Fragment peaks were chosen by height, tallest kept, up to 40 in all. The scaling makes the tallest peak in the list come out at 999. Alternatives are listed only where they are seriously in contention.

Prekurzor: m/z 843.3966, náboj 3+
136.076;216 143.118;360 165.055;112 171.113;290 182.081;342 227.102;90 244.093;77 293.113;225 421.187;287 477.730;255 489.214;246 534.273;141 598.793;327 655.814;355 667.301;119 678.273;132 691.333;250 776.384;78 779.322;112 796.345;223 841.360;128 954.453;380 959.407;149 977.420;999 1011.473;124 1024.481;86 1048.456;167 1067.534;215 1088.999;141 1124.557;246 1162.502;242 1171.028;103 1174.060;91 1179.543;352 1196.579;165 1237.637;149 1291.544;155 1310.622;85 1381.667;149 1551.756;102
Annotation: y1+ +Y at 182.081 | y5+ at 678.273 | y6+ +T at 779.322 | y8+ +PT at 977.420 | y8++ at 489.214 | y9+ +A at 1048.456 | y10+ +N at 1162.502 | y11+ +E at 1291.544 | y20++ at 1179.543 | b2+ +VA at 171.113 | b9+ at 1011.473 | b10+ +I at 1124.557 | b11+ +I at 1237.637 | b14+ +ENA at 1551.756 | b14++ at 776.384 | b21++ at 1174.060 | y2-H2O+ at 293.113 | y8-H2O+ at 959.407 | y20-NH3++ at 1171.028 | a2+ at 143.118 | internal PE at 227.102 | internal EN at 244.093 | internal PTTHTE at 667.301 | immonium Y at 136.076
Match: VAPEDLRDDIIENAPTTHTEEY, 90%
Modified residues: none
Calculated monoisotopic mass: 2527.1714 Da
Precursor error: -1.4 ppm
Bond coverage: 10 of 21
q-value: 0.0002
Protein's organism: Homo sapiens
Order taken from the database: V1-A2, P3-D9, P15-T16, H18-E21

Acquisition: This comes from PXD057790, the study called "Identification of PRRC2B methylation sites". The sample was taken from Homo sapiens. Sample conditions: strain: HEK 293T; extract: chymotrypsin digest. Digestion enzyme: chymotrypsin. Fragmentation by HCD; spectra measured on Q Exactive.